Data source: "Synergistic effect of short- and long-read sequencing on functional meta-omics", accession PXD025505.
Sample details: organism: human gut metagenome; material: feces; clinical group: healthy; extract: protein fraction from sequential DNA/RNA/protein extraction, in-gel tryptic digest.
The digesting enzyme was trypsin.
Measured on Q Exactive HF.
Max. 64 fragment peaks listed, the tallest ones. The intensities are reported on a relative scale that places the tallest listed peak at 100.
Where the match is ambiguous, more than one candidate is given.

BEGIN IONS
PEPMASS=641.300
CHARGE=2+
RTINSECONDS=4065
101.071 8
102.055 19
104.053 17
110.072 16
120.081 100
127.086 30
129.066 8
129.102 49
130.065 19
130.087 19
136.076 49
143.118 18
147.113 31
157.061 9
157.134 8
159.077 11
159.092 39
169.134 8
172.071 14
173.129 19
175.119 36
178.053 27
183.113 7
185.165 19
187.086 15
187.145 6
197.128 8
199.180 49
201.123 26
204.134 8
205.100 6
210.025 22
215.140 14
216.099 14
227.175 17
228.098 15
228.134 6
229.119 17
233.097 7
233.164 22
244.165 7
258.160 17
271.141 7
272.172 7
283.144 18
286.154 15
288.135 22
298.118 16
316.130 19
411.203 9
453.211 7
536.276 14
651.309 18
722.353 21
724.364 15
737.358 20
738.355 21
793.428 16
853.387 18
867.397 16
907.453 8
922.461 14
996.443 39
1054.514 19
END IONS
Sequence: VWEEWVYDR
Certainty: 99%
Other contenders: none
Modified residues: none | Matched intensity: 21% | Bond coverage: 5 of 8 | Neutral mass: 1280.585 Da | Order not fixed by the main ion series: V1-W2, W5-V6, Y7-D8
Fragment ions: immonium E (102.055) | immonium Y (136.076) | immonium W (159.092) | y_1 (175.119) | a_2 (258.160) | b_2 (286.154) | y_3 (453.211) | y_5 (738.355) | y_6 (867.397) | y_7 (996.443)